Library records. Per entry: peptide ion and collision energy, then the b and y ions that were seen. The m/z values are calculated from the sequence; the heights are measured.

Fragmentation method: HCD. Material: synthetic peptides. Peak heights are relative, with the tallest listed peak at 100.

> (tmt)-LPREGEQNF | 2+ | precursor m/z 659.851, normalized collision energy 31
<peaks>
(166.086,8) = y1
(280.129,10) = y2
(343.254,60) = b1
(363.229,7) = b4^2
(456.261,28) = b6^2
(520.290,16) = b7^2
(577.312,54) = b8^2
(596.408,3) = b3
(911.515,10) = b6
(976.448,100) = y8
(1039.573,10) = b7
(1153.616,3) = b8
</peaks>

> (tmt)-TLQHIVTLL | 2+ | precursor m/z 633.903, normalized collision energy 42
<peaks>
(245.186,3) = y2
(331.218,5) = b1
(355.213,77) = b4^2
(411.755,12) = b5^2
(412.255,4) = y7^2
(444.302,14) = b2
(445.302,2) = y4
(572.361,100) = b3
(709.419,29) = b4
(822.503,2) = b5
</peaks>

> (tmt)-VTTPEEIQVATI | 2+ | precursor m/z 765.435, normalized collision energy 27
<peaks>
(132.102,1) = y1
(233.150,23) = y2
(304.187,5) = y3
(329.239,2) = b1
(403.255,2) = y4
(531.334,22) = b3
(757.429,40) = b5
(886.472,100) = b6
(999.536,42) = y9
(1127.615,38) = b8
(1226.683,17) = b9
(1297.720,9) = b10
</peaks>

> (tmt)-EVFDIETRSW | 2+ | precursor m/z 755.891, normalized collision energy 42
<peaks>
(205.097,8) = y1
(292.129,10) = y2
(359.213,42) = b1
(448.230,3) = y3
(458.281,23) = b2
(549.278,30) = y4
(610.330,3) = b8^2
(653.846,1) = b9^2
(678.321,4) = y5
(720.377,100) = b4
(791.405,32) = y6
(833.461,18) = b5
(906.432,4) = y7
(962.503,15) = b6
(1053.500,6) = y8
(1063.551,3) = b7
(1152.568,9) = y9
</peaks>

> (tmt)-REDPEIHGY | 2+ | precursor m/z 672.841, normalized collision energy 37
<peaks>
(182.081,3) = y1
(239.103,3) = y2
(376.162,41) = y3
(386.271,6) = b1
(428.722,30) = b5^2
(485.264,10) = b6^2
(489.246,6) = y4
(515.314,5) = b2
(553.793,18) = b7^2
(582.304,5) = b8^2
(630.341,100) = b3
(715.341,16) = y6
(856.436,67) = b5
(969.520,32) = b6
</peaks>